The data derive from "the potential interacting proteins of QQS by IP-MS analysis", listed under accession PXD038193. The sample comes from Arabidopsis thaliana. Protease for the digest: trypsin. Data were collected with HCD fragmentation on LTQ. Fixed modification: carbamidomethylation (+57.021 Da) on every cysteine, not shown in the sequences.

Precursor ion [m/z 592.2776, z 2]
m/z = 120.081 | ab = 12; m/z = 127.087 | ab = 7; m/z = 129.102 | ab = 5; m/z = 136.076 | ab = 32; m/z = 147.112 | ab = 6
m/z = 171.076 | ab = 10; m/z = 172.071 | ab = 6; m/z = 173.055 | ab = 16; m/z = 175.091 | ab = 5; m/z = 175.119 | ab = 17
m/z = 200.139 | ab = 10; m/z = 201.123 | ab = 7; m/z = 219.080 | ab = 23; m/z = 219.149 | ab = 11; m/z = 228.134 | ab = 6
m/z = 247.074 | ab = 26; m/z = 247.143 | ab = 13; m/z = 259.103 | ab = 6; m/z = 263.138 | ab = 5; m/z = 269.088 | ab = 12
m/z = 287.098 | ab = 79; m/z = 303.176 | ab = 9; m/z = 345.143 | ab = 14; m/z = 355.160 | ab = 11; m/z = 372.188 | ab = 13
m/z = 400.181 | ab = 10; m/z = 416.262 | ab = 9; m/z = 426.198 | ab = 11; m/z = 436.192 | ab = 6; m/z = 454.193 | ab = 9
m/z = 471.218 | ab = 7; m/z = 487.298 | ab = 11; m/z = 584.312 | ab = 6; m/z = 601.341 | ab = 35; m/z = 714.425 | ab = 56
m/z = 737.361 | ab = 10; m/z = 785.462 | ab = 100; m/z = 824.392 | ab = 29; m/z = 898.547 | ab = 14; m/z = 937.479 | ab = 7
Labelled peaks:
  175.12 y1
  737.36 y6
  824.39 y7
  937.48 y8
  247.07 b2
  219.08 a2
Possible sequences: {"DMISSTLTCR": "99%"}
Modifications: only the fixed ones
Elemental formula: C46H82N14O18S2
Precursor error: +2.8 ppm
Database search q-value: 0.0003
Residues the ladder does not order: D1-M2, S5-C9
Likely also present: DGNIALNAIQR/2 at m/z 592.82, with b2 173.06, b3 287.10, y2 303.18, b4 400.18, y3 416.26, b5 471.22, y4 487.30, y5 601.34, y6 714.43, y7 785.46, y8 898.55